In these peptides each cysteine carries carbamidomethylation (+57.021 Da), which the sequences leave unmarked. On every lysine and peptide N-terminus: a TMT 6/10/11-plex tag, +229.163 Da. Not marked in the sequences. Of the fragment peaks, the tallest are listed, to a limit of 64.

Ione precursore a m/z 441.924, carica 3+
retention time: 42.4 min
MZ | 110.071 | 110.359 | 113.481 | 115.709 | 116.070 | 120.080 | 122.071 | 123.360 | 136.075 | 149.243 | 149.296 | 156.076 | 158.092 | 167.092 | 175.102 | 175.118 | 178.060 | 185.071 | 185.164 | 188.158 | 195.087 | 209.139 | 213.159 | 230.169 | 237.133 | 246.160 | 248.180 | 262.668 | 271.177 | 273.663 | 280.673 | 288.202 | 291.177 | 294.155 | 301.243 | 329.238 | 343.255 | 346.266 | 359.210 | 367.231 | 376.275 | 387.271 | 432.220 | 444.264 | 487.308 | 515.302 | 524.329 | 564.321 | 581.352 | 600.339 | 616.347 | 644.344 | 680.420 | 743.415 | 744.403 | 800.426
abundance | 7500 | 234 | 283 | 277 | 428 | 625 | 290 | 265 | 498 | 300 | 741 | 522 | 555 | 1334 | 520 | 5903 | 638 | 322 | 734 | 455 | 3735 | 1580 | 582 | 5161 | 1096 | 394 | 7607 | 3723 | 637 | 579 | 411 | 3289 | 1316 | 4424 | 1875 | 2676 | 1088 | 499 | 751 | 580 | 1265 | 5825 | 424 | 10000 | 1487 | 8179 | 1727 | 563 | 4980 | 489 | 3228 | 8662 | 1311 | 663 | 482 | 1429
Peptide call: VDAEVGHVIR, 99%
Modifications: only the fixed ones; Cleavages seen: 9 of 9; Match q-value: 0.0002; Protein: FAT atypical cadherin 1 (Fat1, A0A1L1SQU7); Location: 2117-2126; Protein's organism: Mus musculus; Observed mass: 1322.750 Da; Order not shown by the fragments: none
Fragment matches: b2 = 444.26, b4 = 644.34, b3 = 515.30, imm(H) = 110.07, y1 = 175.12, y3 = 387.27, cleaved tag = 230.17, y5 = 581.35, int VGH = 294.16, int GH = 195.09, y4++ = 262.67, y2 = 288.20, a4 = 616.35, b1 = 329.24, a1 = 301.24, y4 = 524.33, int HV-CO = 209.14, a3 = 487.31, b6 = 800.43, int GH-CO = 167.09, y5++ = 291.18, y6 = 680.42, int HV = 237.13, int VI-CO = 185.16, b5 = 743.42, y2-NH3 = 271.18, int VI = 213.16, y5-NH3 = 564.32, y1-NH3 = 158.09

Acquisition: Organisms in this study: Homo sapiens and Mus musculus. Conditions of this sample: method: TMT isobaric labelling, high pH reversed-phase fractionation, nanoLC-MS/MS DDA; fraction: fraction 7. The digestion used trypsin. Fragmentation: HCD.